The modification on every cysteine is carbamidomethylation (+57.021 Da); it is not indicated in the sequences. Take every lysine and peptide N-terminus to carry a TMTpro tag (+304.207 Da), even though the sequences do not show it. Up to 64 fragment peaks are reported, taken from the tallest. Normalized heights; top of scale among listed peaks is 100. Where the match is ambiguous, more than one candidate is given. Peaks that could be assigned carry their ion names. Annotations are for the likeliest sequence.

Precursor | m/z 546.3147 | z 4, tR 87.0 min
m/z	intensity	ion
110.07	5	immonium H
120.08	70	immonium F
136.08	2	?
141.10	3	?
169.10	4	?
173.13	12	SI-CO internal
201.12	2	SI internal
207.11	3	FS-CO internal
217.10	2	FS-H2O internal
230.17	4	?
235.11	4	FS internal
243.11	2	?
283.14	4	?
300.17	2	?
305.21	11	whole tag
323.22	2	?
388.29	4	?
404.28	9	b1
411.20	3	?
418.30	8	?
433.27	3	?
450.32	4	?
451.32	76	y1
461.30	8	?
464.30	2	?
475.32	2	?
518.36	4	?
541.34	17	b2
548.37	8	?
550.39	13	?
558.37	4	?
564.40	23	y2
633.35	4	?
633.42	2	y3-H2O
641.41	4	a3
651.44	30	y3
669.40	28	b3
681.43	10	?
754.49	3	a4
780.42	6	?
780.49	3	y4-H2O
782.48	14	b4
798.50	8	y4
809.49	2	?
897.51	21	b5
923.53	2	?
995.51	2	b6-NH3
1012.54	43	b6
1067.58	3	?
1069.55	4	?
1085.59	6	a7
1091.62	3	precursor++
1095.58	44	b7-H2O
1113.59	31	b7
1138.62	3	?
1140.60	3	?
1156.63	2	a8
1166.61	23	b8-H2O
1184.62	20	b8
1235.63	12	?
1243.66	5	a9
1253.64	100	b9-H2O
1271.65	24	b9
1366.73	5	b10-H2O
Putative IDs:
1. VHQLDDTASIFSLK 99%
Formula: C86[13C]14H162N20[15N]4O29
Calculated monoisotopic mass: 2181.2291 Da
Bond coverage: 13 of 13
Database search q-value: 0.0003
Species: Rattus norvegicus
Neutral mass: 2181.230 Da

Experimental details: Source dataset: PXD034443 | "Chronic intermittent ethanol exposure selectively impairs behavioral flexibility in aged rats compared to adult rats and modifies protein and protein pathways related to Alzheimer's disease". Species of origin: Rattus norvegicus. Experimental condition: material: hippocampus; time: young adult (8 weeks old at start); tmt mix: ethanol gavage and water gavage rats; fraction: 8. Proteolytic enzyme: trypsin. Data acquired on Q Exactive HF.